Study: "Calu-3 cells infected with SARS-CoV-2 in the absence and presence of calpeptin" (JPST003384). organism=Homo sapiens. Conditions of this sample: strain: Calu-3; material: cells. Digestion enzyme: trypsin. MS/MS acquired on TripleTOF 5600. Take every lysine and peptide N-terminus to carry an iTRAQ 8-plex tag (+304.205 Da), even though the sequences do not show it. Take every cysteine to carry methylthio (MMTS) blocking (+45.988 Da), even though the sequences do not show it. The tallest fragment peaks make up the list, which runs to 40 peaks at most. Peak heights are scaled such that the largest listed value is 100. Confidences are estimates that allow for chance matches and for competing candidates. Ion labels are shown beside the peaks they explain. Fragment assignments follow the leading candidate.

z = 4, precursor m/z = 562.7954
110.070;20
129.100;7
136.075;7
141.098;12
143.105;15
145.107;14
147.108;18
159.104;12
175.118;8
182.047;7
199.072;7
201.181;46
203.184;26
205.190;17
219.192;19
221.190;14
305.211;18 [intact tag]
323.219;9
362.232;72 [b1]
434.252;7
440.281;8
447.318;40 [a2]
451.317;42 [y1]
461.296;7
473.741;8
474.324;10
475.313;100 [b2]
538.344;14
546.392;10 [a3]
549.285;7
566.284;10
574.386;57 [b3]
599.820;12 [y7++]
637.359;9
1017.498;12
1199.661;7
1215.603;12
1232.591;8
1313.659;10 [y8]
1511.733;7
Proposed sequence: GLVVDM[+15.9949]DGFEEERK
Assignment confidence: highly likely
Other possibilities: n/a
Modifications: oxidation on M6 | Monoisotopic mass: 2247.1667 Da | Error: -6.3 ppm | Share of listed intensity explained: 49% | Protein's organism: Homo sapiens | Residues whose order the peaks leave open: V4-M6, G8-R13